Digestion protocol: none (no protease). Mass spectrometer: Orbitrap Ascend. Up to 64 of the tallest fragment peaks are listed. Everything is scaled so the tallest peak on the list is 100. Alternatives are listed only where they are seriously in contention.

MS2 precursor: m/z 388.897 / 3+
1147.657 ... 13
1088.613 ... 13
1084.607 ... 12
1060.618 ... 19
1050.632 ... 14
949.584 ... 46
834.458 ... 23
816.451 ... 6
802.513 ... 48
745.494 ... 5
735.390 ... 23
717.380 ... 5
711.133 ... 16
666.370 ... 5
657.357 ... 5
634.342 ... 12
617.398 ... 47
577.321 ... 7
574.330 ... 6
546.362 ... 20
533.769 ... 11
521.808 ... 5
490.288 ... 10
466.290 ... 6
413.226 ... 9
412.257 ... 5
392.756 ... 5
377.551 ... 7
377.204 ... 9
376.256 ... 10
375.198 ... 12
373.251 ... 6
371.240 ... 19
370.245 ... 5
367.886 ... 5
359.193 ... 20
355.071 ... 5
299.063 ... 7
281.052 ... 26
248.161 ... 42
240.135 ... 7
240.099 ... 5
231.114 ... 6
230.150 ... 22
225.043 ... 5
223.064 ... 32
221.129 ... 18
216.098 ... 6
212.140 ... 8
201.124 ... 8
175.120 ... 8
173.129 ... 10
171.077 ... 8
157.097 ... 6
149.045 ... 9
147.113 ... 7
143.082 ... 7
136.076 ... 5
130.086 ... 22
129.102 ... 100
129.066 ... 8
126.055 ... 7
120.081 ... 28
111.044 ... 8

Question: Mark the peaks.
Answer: y1-H2O = 129.102 | y8 = 802.513 | y6 = 617.398 | y9 = 949.584 | y2 = 248.161 | imm. F = 120.081 | y2-H2O = 230.150 | y1-NH3 = 130.086 | y5 = 546.362 | y10 = 1050.632 | y3 = 376.256 | y1 = 147.113 | b2 = 216.098 | y7^2 = 373.251 | y9-H2O^2 = 466.290 | int(KAGI) = 370.245 | y7 = 745.494 | y8-H2O^2 = 392.756

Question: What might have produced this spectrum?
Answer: NTFGKAGIKTK, 0.99

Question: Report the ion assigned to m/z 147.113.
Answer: Peak at m/z 147.113, assigned y1: the last residue (K), charge 1+.

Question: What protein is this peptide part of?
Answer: FMR1-interacting protein NUFIP2 (NUFIP2, Q7Z417), residues 142 to 152.

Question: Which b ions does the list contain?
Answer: b2.

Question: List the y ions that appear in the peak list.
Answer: y1, y2, y3, y5, y6, y7, y8, y9 and y10.